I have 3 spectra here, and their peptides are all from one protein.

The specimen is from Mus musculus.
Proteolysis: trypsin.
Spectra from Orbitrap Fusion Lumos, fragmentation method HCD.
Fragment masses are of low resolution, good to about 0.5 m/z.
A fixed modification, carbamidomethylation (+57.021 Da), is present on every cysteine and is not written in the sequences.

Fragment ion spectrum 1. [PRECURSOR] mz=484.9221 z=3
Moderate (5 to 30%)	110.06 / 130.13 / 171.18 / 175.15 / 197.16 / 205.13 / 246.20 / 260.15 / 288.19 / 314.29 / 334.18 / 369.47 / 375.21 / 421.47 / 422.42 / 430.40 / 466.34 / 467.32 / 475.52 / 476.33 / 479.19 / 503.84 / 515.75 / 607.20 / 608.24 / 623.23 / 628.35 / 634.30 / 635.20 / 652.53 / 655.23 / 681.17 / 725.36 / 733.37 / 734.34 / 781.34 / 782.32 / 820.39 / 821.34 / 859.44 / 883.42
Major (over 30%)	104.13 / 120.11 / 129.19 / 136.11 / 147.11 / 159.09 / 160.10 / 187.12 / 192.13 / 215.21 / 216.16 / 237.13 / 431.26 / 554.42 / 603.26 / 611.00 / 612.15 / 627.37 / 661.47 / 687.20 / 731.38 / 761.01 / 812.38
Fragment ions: 175.15 y1; 375.21 y3; 603.26 y5; 731.38 y6; 859.44 y7; 430.40 y7^2+; 503.84 y8^2+; 554.42 y9^2+; 611.00 y10^2+; 661.47 y11^2+; 205.13 a2; 479.19 precursor-H2O^3+; 104.13 immonium M; 120.11 immonium F
Peptide: MTLTFQKEVAER - near certain, 99%

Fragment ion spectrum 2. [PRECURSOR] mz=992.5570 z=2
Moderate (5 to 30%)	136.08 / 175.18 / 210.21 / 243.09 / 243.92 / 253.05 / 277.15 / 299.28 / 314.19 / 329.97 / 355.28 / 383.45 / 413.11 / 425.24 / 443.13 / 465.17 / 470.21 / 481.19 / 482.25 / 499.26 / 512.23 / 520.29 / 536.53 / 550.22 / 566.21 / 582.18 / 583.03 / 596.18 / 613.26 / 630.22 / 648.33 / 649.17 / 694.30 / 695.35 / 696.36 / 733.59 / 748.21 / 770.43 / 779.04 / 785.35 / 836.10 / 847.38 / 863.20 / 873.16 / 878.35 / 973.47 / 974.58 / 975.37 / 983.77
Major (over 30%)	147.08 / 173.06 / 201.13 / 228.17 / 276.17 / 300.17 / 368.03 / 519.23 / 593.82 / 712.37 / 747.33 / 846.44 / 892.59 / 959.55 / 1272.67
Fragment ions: 175.18 y1; 276.17 y2; 519.23 y4; 648.33 y5; 747.33 y6; 846.44 y7; 959.55 y8; 1272.67 y11; 779.04 y14^2+; 836.10 y15^2+; 892.59 y16^2+; 201.13 b2; 314.19 b3; 499.26 b5; 613.26 b6; 712.37 b7; 481.19 b5-H2O; 694.30 b7-H2O; 695.35 b7-NH3; 173.06 a2; 983.77 precursor-H2O^2+; 696.36 b7-NH3 isotope; 748.21 y6 isotope; 847.38 y7 isotope
Peptide: SILNANVAELLVVEKDTR - near certain, 99%

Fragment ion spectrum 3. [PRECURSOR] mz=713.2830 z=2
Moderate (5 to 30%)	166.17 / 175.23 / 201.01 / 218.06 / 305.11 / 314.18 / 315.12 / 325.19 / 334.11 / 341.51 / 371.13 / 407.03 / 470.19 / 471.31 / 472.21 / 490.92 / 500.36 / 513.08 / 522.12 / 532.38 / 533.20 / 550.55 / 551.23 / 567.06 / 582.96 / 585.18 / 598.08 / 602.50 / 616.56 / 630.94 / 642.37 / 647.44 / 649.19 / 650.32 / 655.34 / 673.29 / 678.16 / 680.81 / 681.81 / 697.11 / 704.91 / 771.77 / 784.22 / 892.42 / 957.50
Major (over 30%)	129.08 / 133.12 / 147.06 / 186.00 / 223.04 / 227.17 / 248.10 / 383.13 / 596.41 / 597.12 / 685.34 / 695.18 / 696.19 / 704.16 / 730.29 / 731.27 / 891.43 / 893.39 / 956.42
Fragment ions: 166.17 y1; 223.04 y2; 383.13 y3; 470.19 y4; 696.19 y6; 186.00 b2; 315.12 b3; 730.29 b7; 956.42 b9; 704.16 precursor-H2O^2+; 697.11 y6 isotope; 731.27 b7 isotope; 957.50 b9 isotope
Peptide: GQEKDGDPESCGF - near certain, 99%

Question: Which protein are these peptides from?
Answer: Dimethyladenosine transferase 1, mitochondrial (Tfb1m, Q8JZM0).

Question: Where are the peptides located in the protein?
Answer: SILNANVAELLVVEKDTR (72-89), MTLTFQKEVAER (172-183), GQEKDGDPESCGF (333-345).

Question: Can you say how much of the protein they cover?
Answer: They cover 43 of 345 residues (12%).